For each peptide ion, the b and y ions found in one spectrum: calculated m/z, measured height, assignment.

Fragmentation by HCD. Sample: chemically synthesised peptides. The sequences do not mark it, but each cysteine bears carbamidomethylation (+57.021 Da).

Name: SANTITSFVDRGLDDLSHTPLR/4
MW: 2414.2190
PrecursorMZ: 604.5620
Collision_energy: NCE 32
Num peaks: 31
159.076 38 b2
175.119 14 y1
273.119 9 b3
312.185 13 y5++
355.701 10 y6++
374.167 21 b4
385.256 23 y3
412.243 9 y7++
469.756 13 y8++
486.303 22 y4
527.270 4 y9++
580.972 6 y15+++
609.983 24 y16+++
623.362 17 y5
643.666 100 y17+++
681.360 41 y18+++
690.373 19 y12++
710.394 20 y6
715.043 13 y19+++
739.368 4 b14++
747.710 19 b21+++
747.887 9 y13++
753.057 8 y20+++
797.421 11 y14++
823.478 7 y7
870.955 24 y15++
914.471 36 y16++
938.505 7 y8
964.995 81 y17++
1021.537 17 y18++
1053.532 5 y9

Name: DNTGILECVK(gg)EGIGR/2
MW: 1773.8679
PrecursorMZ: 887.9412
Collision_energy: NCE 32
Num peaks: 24
175.119 6 y1
230.077 16 b2
232.140 17 y2
331.125 8 b3
345.224 4 y3
388.146 30 b4
402.246 24 y4
501.230 14 b5
516.766 2 y8++
531.289 22 y5
581.288 1 y9++
614.314 3 b6
637.830 5 y10++
694.372 1 y11++
722.882 3 y12++
743.357 2 b7
773.426 31 y6
872.495 19 y7
1032.526 53 y8
1161.568 74 y9
1274.652 100 y10
1387.736 9 y11
1444.758 15 y12
1545.805 2 y13

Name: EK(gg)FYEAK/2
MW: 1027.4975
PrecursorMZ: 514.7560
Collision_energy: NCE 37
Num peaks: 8
147.113 55 y1
218.150 100 y2
347.193 30 y3
372.188 5 b2
510.256 49 y4
519.256 4 b3
657.324 74 y5
899.462 2 y6

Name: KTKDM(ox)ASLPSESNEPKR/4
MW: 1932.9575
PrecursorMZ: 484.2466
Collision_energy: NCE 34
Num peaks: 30
175.119 13 y1
200.637 6 y3++
230.150 2 b2
303.214 2 y2
322.180 2 y5++
346.176 2 b6++
348.509 36 y9+++
365.696 9 y6++
389.692 5 b7++
400.267 31 y3
415.214 2 y11+++
430.217 6 y7++
446.234 6 b8++
473.733 24 y8++
494.760 1 b9++
522.259 100 y9++
529.309 8 y4
538.276 2 b10++
578.801 4 y10++
602.628 2 y16+++
620.307 2 b5
622.318 1 y11++
643.352 10 y5
691.344 3 b6
730.384 19 y6
778.376 5 b7
859.427 12 y7
891.460 4 b8
946.459 21 y8
1043.512 4 y9

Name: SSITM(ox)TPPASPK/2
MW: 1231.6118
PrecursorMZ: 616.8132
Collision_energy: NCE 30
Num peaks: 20
147.113 3 y1
175.071 7 b2
244.166 22 y2
288.155 6 b3
331.198 20 y3
389.203 15 b4
422.715 3 y8++
473.239 24 y9++
499.287 10 y5
529.781 6 y10++
536.238 4 b5
573.297 4 y11++
596.340 100 y6
637.286 3 b6
697.388 61 y7
844.423 35 y8
902.429 1 b9
945.471 55 y9
989.461 1 b10
1058.555 4 y10

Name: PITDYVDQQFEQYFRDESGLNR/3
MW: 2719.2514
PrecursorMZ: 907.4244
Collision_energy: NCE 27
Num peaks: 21
175.119 2 y1
211.144 20 b2
312.192 8 b3
427.219 11 b4
546.299 2 y5
590.282 7 b5
628.805 2 y10++
675.342 4 y6
689.350 3 b6
692.834 6 y11++
757.355 2 y12++
804.377 2 b7
830.889 6 y13++
894.919 8 y14++
958.948 31 y15++
1016.461 40 y16++
1065.996 32 y17++
1147.527 29 y18++
1205.041 26 y19++
1255.565 100 y20++
1312.107 10 y21++

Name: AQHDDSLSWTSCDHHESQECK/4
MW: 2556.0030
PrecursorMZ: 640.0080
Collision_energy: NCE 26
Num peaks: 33
147.113 1 y1
200.103 4 b2
307.143 6 y2
327.628 1 b6++
337.162 1 b3
384.170 1 b7++
427.686 4 b8++
443.836 2 y10+++
459.193 2 y7++
472.847 2 y11+++
506.530 10 y12+++
520.725 1 b9++
527.722 6 y8++
567.216 2 b5
568.556 11 y13+++
571.249 1 b10++
597.567 13 y14+++
636.252 6 b16+++
651.277 3 y5
654.248 15 b6
665.251 10 y10++
708.767 55 y11++
750.963 1 b19+++
759.291 100 y12++
767.332 16 b7
780.319 4 y6
786.643 9 y19+++
804.306 9 b20+++
852.331 41 y13++
854.364 20 b8
895.846 39 y14++
917.378 5 y7
1054.437 2 y8

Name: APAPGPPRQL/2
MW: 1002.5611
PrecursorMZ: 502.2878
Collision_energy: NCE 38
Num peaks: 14
132.102 3 y1
169.097 56 b2
240.134 12 b3
305.687 31 y5++
334.198 2 y6++
382.724 43 y7++
416.262 2 y3
418.243 1 y8++
513.314 19 y4
610.367 30 y5
667.389 59 y6
764.441 100 y7
835.478 36 y8
932.531 4 y9

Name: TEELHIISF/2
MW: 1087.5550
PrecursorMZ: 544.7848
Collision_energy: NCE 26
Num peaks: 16
166.086 52 y1
231.098 29 b2
253.118 100 y2
360.140 5 b3
362.187 8 b6++
366.202 3 y3
418.729 5 b7++
462.245 12 b8++
610.283 18 b5
616.345 5 y5
723.367 46 b6
729.429 6 y6
836.451 87 b7
858.472 30 y7
923.483 30 b8
987.515 4 y8

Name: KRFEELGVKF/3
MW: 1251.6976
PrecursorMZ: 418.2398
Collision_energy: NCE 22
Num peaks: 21
166.086 100 y1
225.639 5 y4++
281.161 6 b4++
282.181 10 y5++
285.203 4 b2
294.181 21 y2
345.682 15 b5++
393.250 3 y3
402.224 37 b6++
430.735 9 b7++
450.271 78 y4
480.269 26 b8++
544.317 67 b9++
561.314 4 b4
562.809 11 y9++
563.355 24 y5
690.357 14 b5
692.398 8 y6
803.441 3 b6
860.462 12 b7
959.531 44 b8